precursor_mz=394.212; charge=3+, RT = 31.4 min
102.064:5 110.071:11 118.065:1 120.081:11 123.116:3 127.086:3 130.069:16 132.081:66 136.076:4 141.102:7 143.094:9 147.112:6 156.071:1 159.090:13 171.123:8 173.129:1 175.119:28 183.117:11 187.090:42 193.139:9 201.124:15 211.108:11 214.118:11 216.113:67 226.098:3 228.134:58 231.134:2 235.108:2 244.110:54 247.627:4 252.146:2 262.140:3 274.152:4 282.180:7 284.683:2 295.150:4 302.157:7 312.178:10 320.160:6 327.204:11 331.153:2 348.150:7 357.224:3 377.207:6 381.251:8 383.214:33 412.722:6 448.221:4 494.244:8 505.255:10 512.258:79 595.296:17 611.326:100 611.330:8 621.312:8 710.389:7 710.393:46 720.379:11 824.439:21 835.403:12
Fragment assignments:
611.326	y5
512.258	y4
216.113	a2
228.134	int LN
244.110	b2
710.393	y6
383.214	y3
175.119	y1
824.439	y7
159.090	imm. W
327.204	int LNV
110.071	imm. H
214.118	int NV
312.178	y2
494.244	y4-H2O
412.722	y7++
295.150	y2-NH3
247.627	y4-H2O++
226.098	b2-H2O
Suggested sequence: GWLNVVEAHR
Reliability: confident, 99%
Modified residues: none
Explained intensity: 60%
Cleavages seen: 8 of 9
Measured neutral mass: 1179.614 Da
Order not fixed by the main ion series: G1-W2

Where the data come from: Digestion of the proteins employed trypsin.